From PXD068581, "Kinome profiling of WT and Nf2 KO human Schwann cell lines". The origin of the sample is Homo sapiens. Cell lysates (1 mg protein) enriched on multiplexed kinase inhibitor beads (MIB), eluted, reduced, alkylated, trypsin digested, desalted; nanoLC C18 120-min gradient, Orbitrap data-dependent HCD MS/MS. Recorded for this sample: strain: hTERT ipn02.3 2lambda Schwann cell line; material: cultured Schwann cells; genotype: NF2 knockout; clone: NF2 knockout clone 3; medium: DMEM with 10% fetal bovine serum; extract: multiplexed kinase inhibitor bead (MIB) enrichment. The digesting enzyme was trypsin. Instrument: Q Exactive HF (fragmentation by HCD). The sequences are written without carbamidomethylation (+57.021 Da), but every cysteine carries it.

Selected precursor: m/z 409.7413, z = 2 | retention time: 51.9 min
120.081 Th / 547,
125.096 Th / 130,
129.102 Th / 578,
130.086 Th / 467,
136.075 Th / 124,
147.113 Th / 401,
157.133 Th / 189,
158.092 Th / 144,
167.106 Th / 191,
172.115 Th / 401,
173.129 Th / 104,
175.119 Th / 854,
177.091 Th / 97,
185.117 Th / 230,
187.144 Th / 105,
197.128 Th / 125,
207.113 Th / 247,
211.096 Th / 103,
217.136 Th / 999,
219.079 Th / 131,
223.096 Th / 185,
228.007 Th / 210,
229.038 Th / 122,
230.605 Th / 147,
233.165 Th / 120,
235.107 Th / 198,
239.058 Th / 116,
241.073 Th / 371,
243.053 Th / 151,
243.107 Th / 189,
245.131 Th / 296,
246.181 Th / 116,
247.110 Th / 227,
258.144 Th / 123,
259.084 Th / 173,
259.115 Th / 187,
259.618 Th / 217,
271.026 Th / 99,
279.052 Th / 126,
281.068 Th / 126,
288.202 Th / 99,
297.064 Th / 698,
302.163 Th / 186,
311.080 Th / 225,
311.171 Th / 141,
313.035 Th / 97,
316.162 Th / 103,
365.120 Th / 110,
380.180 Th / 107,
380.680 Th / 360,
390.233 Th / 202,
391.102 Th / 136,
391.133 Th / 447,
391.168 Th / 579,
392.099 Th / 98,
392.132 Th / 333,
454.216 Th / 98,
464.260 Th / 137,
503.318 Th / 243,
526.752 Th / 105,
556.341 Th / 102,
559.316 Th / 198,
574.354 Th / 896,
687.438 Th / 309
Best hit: MLALGSVK
ID confidence: 0.99
Molecular formula: C36H67N9O10S
Monoisotopic mass: 817.4732 Da
Error: -6.2 ppm
Cleavages seen: 6 of 7
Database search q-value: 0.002
Source protein: Importin-9 (IPO9, Q96P70)
Position in protein: 451-458
Taxon: Homo sapiens
Measured neutral mass: 817.468 Da
Termini: one end was not made by the enzyme
Residues the ladder does not order: G5-S6
Fragment assignments:
ion	m/z
y1	147.11
y2	246.18
y4	390.23
y5	503.32
y6	574.35
y7	687.44
b2	245.13
y1-H2O	129.10
y1-NH3	130.09
y6-H2O	556.34
a2	217.14
int. LGS	258.14